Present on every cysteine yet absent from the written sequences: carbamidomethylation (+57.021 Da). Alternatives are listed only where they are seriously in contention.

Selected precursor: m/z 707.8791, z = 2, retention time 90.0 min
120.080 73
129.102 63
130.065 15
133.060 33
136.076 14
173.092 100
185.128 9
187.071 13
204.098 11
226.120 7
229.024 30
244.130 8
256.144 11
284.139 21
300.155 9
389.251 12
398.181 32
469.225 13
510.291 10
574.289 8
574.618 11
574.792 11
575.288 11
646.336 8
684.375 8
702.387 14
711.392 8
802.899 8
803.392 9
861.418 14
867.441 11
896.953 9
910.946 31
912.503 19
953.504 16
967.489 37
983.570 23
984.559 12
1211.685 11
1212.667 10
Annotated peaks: 133.060 = y1 +N; 204.098 = y2 +A; 389.251 = b3 +KLF; 702.387 = b6 +PDT; 912.503 = b8 +PL; 983.570 = b9 +A; 1211.685 = b11 +LD; 187.071 = y2-17; 684.375 = b6-18; 300.155 = int(ALD); 510.291 = int(PLALD); 120.080 = Imm-F
Top hit: KLFPDTPLALDAN
Probability: 99%
Chemical formula: C65H103N15O20
Theoretical neutral mass: 1413.7504 Da
Error: -4.8 ppm
Explained intensity: 31%
Bond coverage: 6 of 12
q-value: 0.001
Neutral mass: 1413.744 Da

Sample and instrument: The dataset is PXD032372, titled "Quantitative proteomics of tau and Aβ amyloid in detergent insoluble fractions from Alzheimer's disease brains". Organism(s): Homo sapiens. Sample details: material: frontal cortex; clinical group: Alzheimer's disease. Proteolytic enzyme: Lys-N. Mass spectrometer: Orbitrap Eclipse. Fragmentation method: HCD.